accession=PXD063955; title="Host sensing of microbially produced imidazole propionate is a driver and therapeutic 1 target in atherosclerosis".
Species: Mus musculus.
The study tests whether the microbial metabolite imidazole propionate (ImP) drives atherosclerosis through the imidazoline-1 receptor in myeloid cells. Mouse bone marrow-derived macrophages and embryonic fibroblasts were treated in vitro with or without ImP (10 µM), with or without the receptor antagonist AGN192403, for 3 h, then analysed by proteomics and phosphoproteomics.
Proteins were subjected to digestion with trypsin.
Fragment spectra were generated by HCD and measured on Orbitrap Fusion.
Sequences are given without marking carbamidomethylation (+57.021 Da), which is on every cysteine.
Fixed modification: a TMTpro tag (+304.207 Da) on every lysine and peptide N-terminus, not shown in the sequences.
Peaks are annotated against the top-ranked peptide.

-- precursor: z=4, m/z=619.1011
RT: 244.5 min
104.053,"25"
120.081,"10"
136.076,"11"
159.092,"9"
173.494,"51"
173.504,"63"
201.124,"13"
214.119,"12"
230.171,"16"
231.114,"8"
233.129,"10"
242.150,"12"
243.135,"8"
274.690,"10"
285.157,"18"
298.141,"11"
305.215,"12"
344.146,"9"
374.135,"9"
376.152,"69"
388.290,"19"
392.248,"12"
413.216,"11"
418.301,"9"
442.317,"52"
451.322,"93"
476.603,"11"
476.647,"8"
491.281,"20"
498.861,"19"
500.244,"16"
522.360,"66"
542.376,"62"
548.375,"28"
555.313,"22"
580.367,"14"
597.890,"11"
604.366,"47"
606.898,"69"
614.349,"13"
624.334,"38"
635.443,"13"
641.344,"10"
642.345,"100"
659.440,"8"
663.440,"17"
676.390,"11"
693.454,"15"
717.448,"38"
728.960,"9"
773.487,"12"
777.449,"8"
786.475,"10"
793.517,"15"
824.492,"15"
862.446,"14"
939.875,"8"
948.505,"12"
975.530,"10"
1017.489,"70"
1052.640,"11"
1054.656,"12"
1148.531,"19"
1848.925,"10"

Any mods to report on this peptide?
Negative.

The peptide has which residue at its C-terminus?
That is lysine (K).

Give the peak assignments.
y1 = 451.32; y2 2+ = 442.32; y3 2+ = 498.86; y4 2+ = 542.38; y5 2+ = 606.90; y6 2+ = 663.44; y7 2+ = 728.96; y8 2+ = 786.48; b1 = 392.25; b2 = 555.31; b3 = 642.35; b6 = 1017.49; b7 = 1148.53; y5-H2O 2+ = 597.89; b3-H2O = 624.33; a3 = 614.35; internal SI = 201.12; internal LE = 243.14; internal PYD = 376.15; imm. M = 104.05; imm. Y = 136.08; cleaved tag = 305.22

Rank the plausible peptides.
1. SYSPYDMLESIKK 0.99